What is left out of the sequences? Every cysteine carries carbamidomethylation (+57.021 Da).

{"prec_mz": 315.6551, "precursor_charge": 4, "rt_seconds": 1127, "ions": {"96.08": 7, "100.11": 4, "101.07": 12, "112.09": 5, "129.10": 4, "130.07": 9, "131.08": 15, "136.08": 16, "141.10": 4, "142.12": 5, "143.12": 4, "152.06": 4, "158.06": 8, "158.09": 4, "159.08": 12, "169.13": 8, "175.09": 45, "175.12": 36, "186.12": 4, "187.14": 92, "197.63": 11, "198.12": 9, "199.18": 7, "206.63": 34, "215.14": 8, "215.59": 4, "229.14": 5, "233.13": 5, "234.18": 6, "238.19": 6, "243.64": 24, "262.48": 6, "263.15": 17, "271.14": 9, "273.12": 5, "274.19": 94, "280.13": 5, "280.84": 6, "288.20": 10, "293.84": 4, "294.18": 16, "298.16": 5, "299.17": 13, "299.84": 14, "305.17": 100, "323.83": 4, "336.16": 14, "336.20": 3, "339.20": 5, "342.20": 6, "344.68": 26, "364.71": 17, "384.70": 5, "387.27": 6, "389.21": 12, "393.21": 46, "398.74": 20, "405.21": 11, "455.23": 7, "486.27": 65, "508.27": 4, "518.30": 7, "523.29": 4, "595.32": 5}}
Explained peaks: 175.12 -> y1 +R | 263.15 -> y4^2+ +GHR | 344.68 -> y5^2+ +Y | 393.21 -> y6^2+ +P | 262.48 -> y6^3+ | 159.08 -> b2 +SA | 273.12 -> b3 +N | 158.09 -> y1-17 | 508.27 -> y4-17 | 384.70 -> y6-17^2+ | 131.08 -> a2 | 112.09 -> imm. R-17 | 136.08 -> imm. Y
Top hit: SANW[+15.9949]PYGHRR 90%
Chemical formula: C55H78N20O15 | Theoretical neutral mass: 1258.5956 Da | Explained intensity: 20% | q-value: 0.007 | Protein match: Lysyl oxidase homolog 3 (LOXL3, P58215) | Location: 567-576 | Taxon: Homo sapiens | Residues whose order the peaks leave open: S1-A2, G7-R9

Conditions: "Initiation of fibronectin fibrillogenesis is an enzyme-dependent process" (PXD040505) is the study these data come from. The sample originates from Homo sapiens. Digest: trypsin. Fragmentation used: HCD.